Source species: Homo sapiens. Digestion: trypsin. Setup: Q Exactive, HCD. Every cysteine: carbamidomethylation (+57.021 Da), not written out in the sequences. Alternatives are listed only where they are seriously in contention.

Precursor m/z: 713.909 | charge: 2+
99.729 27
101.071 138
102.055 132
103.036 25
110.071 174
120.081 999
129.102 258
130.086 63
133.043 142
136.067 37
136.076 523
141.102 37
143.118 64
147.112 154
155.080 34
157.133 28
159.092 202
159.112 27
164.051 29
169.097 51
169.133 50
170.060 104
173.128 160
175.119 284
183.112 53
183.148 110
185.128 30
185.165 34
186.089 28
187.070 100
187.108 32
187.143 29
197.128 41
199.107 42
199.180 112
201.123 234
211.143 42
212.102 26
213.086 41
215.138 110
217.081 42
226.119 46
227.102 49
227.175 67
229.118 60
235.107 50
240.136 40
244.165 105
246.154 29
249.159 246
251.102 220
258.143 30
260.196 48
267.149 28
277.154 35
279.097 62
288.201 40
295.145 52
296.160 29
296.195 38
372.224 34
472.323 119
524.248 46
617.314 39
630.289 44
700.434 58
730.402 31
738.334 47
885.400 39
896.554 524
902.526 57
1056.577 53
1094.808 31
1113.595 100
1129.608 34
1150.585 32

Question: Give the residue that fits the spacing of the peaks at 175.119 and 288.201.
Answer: gap=113.082; residue=leucine or isoleucine (L/I); residue mass=113.084

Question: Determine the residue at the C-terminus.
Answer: R, that is, arginine.

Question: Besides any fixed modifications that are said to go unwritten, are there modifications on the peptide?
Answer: None.

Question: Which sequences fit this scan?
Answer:
#1 LSLGCPVLDALLR, probability 0.99

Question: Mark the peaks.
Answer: 133.043 imm. C(cam); 173.128 a2; 175.119 y1; 183.112 b2-H2O; 201.123 b2; 258.143 int SLG; 288.201 y2; 296.195 b3-H2O; 472.323 y4; 700.434 y6; 896.554 y8; 1056.577 y9; 1113.595 y10

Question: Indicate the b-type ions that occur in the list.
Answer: b2.

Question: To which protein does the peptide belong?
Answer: DNA repair protein XRCC3 (XRCC3, O43542), residues 82 to 94.

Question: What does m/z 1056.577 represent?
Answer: m/z 1056.577 represents y9, namely the last 9 residues (CPVLDALLR), charge 1+.

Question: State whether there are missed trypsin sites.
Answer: None present.